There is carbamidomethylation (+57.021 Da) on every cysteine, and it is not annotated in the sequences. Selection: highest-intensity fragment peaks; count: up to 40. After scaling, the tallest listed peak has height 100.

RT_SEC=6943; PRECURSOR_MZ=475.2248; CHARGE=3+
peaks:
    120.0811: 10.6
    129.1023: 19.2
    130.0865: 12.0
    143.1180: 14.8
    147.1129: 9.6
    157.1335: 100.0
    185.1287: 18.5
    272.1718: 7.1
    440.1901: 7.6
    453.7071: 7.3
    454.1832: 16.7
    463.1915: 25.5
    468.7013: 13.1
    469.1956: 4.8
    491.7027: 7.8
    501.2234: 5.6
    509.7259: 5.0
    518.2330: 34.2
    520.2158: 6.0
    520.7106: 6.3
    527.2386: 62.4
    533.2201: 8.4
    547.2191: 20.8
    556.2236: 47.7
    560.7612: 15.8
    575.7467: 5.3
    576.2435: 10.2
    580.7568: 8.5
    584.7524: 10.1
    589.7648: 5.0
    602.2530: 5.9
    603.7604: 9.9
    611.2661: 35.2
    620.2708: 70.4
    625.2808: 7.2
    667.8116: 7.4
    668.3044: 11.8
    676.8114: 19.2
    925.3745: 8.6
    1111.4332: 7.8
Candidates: {"ALADFGQLFFEK + a calcium ion in place of two protons (+37.947 Da) (site open)": "90%"}
Source protein: Hydrolase (BATR1942_03085, A0ABN3Z6U3) | Location: 156-167 | Species: Bacillus atrophaeus | Measured neutral mass: 1422.653 Da
Peaks accounted for: {"120.0811": "immonium F", "129.1023": "y1-H2O", "130.0865": "y1-NH3", "147.1129": "y1", "157.1335": "a2", "185.1287": "b2", "453.7071": "y7++", "518.2330": "y8-H2O++", "527.2386": "y8++", "575.7467": "y9-H2O++", "576.2435": "y9-NH3++", "584.7524": "y9++", "611.2661": "y10-H2O++", "620.2708": "y10++", "667.8116": "y11-H2O++", "668.3044": "y11-NH3++", "676.8114": "y11++"}

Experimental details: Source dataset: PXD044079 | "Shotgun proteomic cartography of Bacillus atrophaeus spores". The sample under study is from Bacillus atrophaeus ATCC 9372. Recorded for this sample: strain: ATCC 9372; material: spores; extract: SDS-PAGE single band, trypsin digest. Digestion of the proteins employed trypsin. Acquired on Q Exactive HF.